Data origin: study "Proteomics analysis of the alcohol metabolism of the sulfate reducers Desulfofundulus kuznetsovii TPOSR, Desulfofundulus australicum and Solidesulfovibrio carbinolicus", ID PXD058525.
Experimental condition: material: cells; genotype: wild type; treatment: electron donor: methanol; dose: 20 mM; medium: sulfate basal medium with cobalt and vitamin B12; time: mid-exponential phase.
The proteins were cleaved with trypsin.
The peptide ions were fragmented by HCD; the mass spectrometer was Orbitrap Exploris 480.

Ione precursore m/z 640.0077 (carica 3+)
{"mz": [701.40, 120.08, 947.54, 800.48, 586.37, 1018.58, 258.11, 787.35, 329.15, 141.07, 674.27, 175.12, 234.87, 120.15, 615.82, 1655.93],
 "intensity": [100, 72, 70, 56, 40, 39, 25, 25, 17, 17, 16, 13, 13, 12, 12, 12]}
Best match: ADAAESELLAFVDNALLR (firm)
PTMs: none
Precursor error: +8.8 ppm
Intensity explained: 88%
Observed mass: 1917.001 Da
Order not shown by the fragments: A1-A3, E5-E7, N14-L17
Fragment annotation: {"y(1)+": 175.12, "y(5)+": 586.37, "y(6)+": 701.40, "y(7)+": 800.48, "y(8)+": 947.54, "y(9)+": 1018.58, "b(3)+": 258.11, "b(4)+": 329.15, "b(7)+": 674.27, "b(8)+": 787.35, "imm. F": 120.08}